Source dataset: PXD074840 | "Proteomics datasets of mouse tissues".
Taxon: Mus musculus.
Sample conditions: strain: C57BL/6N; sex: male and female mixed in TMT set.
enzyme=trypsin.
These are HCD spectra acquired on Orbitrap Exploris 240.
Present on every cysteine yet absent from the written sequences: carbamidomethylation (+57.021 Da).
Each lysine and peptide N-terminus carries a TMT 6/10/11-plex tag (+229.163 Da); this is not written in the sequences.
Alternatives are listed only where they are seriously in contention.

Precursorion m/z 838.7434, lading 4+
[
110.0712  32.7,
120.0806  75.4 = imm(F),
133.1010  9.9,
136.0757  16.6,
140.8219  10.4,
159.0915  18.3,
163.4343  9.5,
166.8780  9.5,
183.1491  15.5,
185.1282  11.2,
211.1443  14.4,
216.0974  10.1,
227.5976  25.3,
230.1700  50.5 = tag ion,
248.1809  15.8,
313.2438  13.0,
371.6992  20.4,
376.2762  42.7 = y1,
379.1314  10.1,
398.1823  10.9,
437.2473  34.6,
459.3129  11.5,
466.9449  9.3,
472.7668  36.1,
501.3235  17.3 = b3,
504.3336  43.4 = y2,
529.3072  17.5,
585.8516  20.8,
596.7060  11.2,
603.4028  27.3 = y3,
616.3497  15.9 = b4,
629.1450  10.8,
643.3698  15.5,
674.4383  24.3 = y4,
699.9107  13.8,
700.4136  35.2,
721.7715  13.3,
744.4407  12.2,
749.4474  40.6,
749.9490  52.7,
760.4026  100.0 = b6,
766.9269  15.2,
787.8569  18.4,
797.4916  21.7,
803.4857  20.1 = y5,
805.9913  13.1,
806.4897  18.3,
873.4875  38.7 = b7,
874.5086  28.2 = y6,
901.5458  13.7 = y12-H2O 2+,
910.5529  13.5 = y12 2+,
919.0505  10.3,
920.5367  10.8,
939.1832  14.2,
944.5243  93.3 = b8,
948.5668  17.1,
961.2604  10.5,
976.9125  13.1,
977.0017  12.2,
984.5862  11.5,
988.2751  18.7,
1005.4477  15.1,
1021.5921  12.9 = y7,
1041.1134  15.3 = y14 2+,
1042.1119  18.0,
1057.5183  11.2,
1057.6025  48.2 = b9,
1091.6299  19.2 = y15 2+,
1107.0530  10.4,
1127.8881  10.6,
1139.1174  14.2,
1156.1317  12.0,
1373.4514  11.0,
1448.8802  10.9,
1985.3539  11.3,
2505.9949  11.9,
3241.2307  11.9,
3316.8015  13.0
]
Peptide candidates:
1. TAVDSGIALLTNFQVTKLFAEAVQK, confident
Modifications: only the fixed ones
Calculated mass: 3350.9422 Da
Explained intensity: 42%
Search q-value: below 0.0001
Protein: Carbamoyl-phosphate synthase [ammonia], mitochondrial (Cps1, Q8C196)
Position in protein: 1455-1479
Species: Mus musculus